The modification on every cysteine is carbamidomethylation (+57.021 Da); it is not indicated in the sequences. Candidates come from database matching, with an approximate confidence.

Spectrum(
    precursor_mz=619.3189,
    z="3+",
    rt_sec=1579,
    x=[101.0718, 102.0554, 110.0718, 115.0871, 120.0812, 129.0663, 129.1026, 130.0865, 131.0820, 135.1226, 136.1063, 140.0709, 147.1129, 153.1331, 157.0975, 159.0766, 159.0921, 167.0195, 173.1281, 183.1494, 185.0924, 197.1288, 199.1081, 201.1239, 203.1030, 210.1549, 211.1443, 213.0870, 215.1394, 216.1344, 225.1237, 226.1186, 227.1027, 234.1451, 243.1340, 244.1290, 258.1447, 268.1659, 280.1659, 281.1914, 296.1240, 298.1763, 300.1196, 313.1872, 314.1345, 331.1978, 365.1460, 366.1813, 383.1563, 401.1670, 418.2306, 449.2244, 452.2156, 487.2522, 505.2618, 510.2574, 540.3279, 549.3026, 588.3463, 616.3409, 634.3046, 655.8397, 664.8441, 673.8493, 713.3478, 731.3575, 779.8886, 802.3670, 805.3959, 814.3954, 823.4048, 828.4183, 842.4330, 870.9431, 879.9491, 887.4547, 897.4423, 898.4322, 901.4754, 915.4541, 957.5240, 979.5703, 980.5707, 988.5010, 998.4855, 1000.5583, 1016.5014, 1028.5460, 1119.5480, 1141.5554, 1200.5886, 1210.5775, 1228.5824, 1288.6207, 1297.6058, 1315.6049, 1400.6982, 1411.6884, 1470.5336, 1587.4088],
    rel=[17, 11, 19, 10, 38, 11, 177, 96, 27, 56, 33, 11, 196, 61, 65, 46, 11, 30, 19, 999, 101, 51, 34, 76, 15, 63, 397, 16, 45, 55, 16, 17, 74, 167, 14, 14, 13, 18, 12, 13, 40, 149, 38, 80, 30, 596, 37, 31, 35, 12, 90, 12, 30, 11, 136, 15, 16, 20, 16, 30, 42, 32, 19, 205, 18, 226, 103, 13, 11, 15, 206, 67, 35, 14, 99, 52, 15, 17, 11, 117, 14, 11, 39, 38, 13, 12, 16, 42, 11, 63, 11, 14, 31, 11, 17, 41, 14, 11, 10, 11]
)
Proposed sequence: PLSPDARTSSLPESSPSK
Probability: 99%
Theoretical neutral mass: 1854.9323 Da | Precursor mass error: +1.4 ppm | Share of listed intensity explained: 74% | Bonds covered: 12 of 17 | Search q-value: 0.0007 | Protein: LIM domain and actin-binding protein 1 (Lima1, Q9ERG0) | Taxon: Mus musculus | Observed mass: 1854.935 Da
Peak assignments: 102.0554 [immonium E], 129.1026 [y1-H2O], 130.0865 [y1-NH3], 147.1129 [y1], 157.0975 [y3-H2O²⁺], 173.1281 [int LS-CO], 183.1494 [a2], 185.0924 [int SP], 199.1081 [int PE-CO], 201.1239 [int LS], 211.1443 [b2], 213.0870 [int PD], 216.1344 [y2-H2O], 227.1027 [int PE], 234.1451 [y2], 244.1290 [y5-H2O²⁺], 280.1659 [b3-H2O], 296.1240 [int PES-H2O], 298.1763 [b3], 300.1196 [int SPD], 313.1872 [y3-H2O], 314.1345 [int PES], 331.1978 [y3], 366.1813 [y7²⁺], 401.1670 [int PESS], 418.2306 [y4], 487.2522 [y5-H2O], 505.2618 [y5], 510.2574 [b5], 634.3046 [y6], 664.8441 [y13-H2O²⁺], 673.8493 [y13²⁺], 713.3478 [y7-H2O], 731.3575 [y7], 779.8886 [y15²⁺], 814.3954 [y16-H2O²⁺], 823.4048 [y16²⁺], 870.9431 [y17-H2O²⁺], 879.9491 [y17²⁺], 1119.5480 [y11]

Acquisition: Sample source (organism): Mus musculus. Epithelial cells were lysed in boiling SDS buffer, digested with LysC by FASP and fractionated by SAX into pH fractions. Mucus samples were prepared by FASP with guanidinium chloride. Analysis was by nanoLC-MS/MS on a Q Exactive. Sample details: treatment: germ-free. Fragmentation type: HCD.